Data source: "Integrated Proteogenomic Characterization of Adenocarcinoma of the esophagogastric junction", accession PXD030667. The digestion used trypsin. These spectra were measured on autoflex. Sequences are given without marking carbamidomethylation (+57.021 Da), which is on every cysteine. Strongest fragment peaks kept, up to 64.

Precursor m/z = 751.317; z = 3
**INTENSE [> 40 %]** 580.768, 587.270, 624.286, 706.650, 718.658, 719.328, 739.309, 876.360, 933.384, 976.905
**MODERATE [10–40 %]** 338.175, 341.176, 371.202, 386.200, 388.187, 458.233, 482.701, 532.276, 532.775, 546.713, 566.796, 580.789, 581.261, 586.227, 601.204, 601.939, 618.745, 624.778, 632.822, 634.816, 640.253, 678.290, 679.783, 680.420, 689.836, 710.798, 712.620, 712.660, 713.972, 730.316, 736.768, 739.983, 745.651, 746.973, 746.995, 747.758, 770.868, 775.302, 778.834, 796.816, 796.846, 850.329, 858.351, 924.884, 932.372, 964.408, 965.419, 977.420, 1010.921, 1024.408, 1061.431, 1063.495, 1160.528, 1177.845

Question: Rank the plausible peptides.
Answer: EGLSNCNTESPVS[Phospho]PLESHSK (firm, 99%)

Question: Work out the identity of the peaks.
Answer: 580.768 y(10)^2 | 933.384 y(16)^2 | 876.360 b(8) | 718.658 parent-H3PO4^3 | 976.905 y(17)^2 | 624.286 y(11)^2 | 587.270 y(5) | 745.651 parent-NH3^3 | 924.884 y(16)-NH3^2 | 371.202 y(3) | 858.351 b(8)-H2O | 1160.528 y(10) | 775.302 b(7) | 964.408 y(8) | 730.316 y(13)-H2O^2 | 482.701 y(8)^2 | 458.233 y(4)

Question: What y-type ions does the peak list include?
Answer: y3, y4, y5, y8, y10, y11, y16 and y17.